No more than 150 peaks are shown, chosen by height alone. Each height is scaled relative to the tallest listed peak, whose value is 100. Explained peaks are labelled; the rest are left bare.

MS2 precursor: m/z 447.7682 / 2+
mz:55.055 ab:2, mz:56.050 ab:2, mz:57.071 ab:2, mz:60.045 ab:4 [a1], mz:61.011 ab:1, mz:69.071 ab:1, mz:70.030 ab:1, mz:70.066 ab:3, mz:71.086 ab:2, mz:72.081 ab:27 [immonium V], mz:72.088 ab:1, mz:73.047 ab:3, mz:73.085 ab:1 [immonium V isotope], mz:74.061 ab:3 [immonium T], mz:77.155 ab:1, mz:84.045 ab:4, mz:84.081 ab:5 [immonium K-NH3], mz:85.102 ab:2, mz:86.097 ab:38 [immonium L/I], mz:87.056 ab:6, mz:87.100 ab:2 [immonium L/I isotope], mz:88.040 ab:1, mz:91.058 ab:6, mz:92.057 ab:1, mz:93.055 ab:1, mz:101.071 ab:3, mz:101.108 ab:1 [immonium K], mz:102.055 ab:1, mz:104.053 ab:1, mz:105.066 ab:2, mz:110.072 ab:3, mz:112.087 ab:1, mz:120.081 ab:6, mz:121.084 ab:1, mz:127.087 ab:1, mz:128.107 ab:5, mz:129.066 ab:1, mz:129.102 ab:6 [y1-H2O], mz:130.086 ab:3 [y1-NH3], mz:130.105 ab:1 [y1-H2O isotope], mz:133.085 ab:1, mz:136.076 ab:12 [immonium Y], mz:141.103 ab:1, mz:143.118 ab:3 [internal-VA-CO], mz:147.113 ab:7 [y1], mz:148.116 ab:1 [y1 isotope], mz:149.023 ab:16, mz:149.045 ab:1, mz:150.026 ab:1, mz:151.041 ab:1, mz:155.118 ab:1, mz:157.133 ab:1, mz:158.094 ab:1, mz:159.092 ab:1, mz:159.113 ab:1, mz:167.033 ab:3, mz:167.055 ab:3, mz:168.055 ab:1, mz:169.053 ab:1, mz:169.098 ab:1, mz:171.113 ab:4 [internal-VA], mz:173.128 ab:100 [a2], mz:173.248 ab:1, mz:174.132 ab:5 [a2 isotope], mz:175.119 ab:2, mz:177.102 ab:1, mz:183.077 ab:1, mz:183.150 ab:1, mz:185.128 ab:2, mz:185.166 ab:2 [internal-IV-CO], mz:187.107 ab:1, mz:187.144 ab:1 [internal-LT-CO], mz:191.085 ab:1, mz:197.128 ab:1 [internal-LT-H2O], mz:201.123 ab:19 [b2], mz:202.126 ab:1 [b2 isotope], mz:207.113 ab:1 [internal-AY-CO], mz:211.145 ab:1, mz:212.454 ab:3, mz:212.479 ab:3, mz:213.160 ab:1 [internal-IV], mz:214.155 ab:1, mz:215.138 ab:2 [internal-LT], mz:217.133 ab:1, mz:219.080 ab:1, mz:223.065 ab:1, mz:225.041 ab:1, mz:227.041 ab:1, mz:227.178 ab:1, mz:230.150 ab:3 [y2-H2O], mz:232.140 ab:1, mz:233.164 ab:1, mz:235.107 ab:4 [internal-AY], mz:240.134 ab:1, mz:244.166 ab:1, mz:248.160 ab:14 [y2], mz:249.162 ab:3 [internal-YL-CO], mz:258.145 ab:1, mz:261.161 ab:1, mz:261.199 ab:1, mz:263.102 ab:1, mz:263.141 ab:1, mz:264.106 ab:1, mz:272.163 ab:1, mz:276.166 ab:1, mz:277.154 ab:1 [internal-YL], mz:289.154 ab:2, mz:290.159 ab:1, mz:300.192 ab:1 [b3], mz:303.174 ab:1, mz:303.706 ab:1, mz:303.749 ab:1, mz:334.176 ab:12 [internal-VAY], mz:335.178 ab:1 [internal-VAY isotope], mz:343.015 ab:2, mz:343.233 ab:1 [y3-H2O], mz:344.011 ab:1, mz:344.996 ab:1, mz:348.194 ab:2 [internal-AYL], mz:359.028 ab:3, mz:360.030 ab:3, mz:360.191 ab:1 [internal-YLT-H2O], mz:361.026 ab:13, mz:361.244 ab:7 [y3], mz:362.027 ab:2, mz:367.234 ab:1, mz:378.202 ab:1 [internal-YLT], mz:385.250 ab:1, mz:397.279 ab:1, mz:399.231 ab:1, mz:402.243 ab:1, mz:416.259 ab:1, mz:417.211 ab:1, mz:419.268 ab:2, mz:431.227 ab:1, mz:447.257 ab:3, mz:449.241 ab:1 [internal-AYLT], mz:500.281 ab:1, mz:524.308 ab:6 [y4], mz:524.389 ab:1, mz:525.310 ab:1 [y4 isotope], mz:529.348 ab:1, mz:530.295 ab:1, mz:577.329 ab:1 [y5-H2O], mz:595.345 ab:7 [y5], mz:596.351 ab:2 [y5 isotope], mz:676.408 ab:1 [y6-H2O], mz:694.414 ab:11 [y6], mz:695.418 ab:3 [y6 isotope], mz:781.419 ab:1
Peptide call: SIVAYLTK, 99%
Formula: C42H71N9O12 | Calculated mass: 893.5222 Da | Explained intensity: 67% | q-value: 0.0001 | Order taken from the database: S1-I2

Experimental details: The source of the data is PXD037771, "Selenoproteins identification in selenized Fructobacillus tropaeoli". Sample: Fructobacillus tropaeoli. Protease for the digest: trypsin. Instrument = Q Exactive HF; fragmentation = HCD.